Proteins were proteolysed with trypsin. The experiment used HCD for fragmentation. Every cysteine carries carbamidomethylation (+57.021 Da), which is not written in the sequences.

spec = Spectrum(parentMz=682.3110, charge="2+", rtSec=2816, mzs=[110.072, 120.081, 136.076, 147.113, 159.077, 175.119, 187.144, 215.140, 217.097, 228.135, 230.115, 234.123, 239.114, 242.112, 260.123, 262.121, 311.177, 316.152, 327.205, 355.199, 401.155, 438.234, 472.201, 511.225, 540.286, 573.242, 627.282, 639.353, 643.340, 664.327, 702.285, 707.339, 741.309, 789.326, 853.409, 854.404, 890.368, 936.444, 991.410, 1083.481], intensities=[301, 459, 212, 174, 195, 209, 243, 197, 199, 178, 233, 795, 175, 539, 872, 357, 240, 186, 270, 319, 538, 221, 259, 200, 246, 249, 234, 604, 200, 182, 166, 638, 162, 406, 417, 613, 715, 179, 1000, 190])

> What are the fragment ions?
{"y3": 401.155, "y4": 472.201, "y5": 573.242, "y6": 702.285, "y7": 789.326, "y8": 890.368, "y9": 991.410, "b2": 159.077, "b3": 260.123, "b3-H2O": 242.112, "b4-H2O": 355.199, "int. TL-CO": 187.144, "int. TL": 215.140, "immonium H": 110.072}

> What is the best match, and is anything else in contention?
* TGTLTTSETAHNM (near certain, 99%)

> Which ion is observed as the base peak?
The identity of the m/z 991.410 peak is y9: the last 9 residues (TTSETAHNM), charge 1+.

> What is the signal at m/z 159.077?
At m/z 159.077 the ion is b2, which denotes the first 2 residues (TG), charge 1+.

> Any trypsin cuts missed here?
None present.